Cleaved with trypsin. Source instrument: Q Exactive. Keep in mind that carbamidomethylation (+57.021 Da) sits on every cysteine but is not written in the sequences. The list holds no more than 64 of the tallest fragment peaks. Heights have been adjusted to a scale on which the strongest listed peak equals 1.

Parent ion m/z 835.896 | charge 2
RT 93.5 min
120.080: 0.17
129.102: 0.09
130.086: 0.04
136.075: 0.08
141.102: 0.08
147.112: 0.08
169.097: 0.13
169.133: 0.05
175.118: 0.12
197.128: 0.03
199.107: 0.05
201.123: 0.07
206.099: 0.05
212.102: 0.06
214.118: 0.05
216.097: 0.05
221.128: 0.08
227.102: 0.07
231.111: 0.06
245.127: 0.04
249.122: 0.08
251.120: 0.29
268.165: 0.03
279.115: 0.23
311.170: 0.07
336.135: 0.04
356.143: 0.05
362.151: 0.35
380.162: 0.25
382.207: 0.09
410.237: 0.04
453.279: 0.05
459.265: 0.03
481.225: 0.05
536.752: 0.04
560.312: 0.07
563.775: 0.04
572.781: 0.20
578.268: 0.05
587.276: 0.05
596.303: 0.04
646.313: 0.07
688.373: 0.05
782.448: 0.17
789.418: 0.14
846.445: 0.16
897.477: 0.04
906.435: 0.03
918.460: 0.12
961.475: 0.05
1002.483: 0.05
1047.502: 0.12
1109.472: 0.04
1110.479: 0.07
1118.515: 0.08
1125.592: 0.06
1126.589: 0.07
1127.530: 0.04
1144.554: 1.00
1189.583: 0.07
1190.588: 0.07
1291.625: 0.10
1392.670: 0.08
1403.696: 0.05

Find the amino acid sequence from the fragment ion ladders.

For precursor m/z 835.896 and charge 2+: neutral mass 1669.777 Da.

y series | from C-terminus | start H2O + H+ (19.018):
y1 175.118: +156.100 = R
y ion 459.265: +284.147 = maybe F + H, or Q + R; order not shown
y ion 560.312: +101.047 = T
y ion 688.373: +128.061 = Q
y ion 789.418: +101.045 = T
y ion 918.460: +129.042 = E
y ion 1047.502: +129.042 = E
y ion 1144.554: +97.052 = P
y ion 1291.625: +147.071 = F
y ion 1392.670: +101.045 = T
Subtract the last y ion from the whole peptide (MH+): 278.11 = maybe F + M; order not shown

With a proton (1.007) as the starting point, the b ladder from the N-terminus reads:
b2 279.115: +278.108 = maybe D + Y, or F + M; order not shown
b3 380.162: +101.047 = T

From these steps alone: (278.108 Da)TFPEETQT(284.147 Da)R.

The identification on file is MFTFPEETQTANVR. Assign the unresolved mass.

278.108: MF, 278.109 by calculation
284.147: ANV, 284.148 by calculation
Its calculated mass is 1669.777 Da, and the precursor gives 1669.777.

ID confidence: 0.99
Explained peaks:
120.08  immonium F
175.12  y1
199.11  internal PE-CO
214.12  internal NV
221.13  internal FT-CO
227.10  internal PE
231.11  internal FT-H2O
245.13  internal FP
249.12  internal FT
251.12  a2
279.12  b2
356.14  internal PEE
362.15  b3-H2O
380.16  b3
459.27  y4
560.31  y5
563.78  y10-H2O 2+
572.78  y10 2+
646.31  y11 2+
688.37  y6
789.42  y7
918.46  y8
1047.50  y9
1127.53  y10-NH3
1144.55  y10
1291.63  y11
1392.67  y12